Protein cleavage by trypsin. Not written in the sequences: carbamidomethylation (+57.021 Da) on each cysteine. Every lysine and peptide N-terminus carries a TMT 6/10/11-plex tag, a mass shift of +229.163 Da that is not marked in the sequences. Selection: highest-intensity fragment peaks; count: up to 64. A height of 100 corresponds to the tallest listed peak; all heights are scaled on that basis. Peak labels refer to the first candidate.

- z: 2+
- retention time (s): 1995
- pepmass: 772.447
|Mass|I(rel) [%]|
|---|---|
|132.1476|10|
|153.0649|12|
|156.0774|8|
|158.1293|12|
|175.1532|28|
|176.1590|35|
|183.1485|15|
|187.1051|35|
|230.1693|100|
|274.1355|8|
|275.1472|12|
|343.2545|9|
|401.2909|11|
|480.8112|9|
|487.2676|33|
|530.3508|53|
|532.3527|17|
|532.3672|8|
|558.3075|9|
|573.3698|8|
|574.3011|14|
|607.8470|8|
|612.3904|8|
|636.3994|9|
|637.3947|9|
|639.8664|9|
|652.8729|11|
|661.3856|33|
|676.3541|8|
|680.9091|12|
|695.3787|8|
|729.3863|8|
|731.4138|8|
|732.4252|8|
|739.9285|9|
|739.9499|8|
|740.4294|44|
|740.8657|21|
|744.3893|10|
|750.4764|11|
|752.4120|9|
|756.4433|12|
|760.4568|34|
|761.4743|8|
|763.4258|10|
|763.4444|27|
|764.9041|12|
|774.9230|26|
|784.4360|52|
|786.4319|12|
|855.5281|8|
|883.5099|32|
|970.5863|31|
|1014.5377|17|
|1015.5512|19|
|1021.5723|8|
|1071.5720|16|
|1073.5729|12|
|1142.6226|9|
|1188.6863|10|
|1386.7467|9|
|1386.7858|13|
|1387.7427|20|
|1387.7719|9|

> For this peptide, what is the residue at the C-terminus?
K, lysine.

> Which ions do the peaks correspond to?
y3+ +GPK at 530.3508 | y4+ +M at 661.3856 | y5+ +V at 760.4568 | y7+ +PL at 970.5863 | b3+ +AGE at 487.2676 | b4+ +S at 574.3011 | b6+ +PL at 784.4360 | b7+ +V at 883.5099 | b8+ +M at 1014.5377 | b9+ +G at 1071.5720 | a6+ at 756.4433 | p-H2O++ at 763.4444 | intact tag at 230.1693

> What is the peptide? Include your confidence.
AGESPLVMGPK
Match confidence: 0.99

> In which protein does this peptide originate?
SAM_MPBQ_MSBQ_MT domain-containing protein (HaLaN_07657, A0A699YRZ4, Haematococcus lacustris), residues 52 to 62.

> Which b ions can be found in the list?
b3, b4, b6, b7, b8 and b9.